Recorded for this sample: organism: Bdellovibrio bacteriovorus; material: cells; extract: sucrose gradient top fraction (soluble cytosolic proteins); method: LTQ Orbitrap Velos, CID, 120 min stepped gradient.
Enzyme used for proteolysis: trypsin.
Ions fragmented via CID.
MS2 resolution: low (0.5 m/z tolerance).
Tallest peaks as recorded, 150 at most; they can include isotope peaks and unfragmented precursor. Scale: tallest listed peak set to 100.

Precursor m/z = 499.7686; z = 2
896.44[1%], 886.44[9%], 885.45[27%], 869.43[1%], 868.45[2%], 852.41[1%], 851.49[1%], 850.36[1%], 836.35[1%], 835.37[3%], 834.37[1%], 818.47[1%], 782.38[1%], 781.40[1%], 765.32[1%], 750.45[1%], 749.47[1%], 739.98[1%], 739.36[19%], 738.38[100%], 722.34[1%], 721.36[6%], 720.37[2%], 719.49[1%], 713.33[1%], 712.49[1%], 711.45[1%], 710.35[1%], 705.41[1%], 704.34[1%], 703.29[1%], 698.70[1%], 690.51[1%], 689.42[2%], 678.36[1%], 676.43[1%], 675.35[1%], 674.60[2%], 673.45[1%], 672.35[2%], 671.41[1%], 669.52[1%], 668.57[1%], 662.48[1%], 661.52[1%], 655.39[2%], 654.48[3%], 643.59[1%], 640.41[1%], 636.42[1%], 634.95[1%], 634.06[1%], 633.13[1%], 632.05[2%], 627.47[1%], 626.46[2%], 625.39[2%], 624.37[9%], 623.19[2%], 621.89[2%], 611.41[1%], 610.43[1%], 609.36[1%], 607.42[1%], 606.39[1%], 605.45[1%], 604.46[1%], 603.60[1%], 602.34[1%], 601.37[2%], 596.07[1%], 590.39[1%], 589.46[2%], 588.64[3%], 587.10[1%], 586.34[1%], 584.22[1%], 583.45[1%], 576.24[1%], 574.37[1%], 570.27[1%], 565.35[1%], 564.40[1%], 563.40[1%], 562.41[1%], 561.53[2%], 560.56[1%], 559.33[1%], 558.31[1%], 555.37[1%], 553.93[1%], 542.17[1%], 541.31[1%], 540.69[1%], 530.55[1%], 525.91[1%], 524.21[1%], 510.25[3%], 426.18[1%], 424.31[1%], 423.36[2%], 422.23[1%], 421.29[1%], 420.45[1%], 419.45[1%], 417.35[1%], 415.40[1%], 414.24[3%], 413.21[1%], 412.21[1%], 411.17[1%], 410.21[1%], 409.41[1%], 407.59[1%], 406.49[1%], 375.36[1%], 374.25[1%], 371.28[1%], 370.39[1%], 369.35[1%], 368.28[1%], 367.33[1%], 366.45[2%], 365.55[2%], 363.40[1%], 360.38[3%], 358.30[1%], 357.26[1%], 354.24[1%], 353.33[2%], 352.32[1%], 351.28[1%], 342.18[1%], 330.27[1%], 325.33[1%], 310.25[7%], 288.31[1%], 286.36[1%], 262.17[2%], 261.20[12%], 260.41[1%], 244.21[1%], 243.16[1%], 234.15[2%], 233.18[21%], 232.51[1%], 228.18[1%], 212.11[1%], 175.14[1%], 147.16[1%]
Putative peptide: IFNNSLYK (99%)
Monoisotopic mass: 997.5233 Da
Bond coverage: 6 of 7
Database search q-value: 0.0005
Protein's organism: Bdellovibrio bacteriovorus
Precursor neutral mass: 997.523 Da
Explained peaks:
mz,ion
310.25,y2
423.36,y3
510.25,y4
624.37,y5
738.38,y6
885.45,y7
261.20,b2
721.36,y6-NH3
868.45,y7-NH3
672.35,b6-NH3
835.37,b7-NH3
233.18,a2
424.31,y3 M+1
625.39,y5 M+1
673.45,b6-NH3 M+1
722.34,y6-NH3 M+1
739.36,y6 M+1
836.35,b7-NH3 M+1
869.43,y7-NH3 M+1
886.44,y7 M+1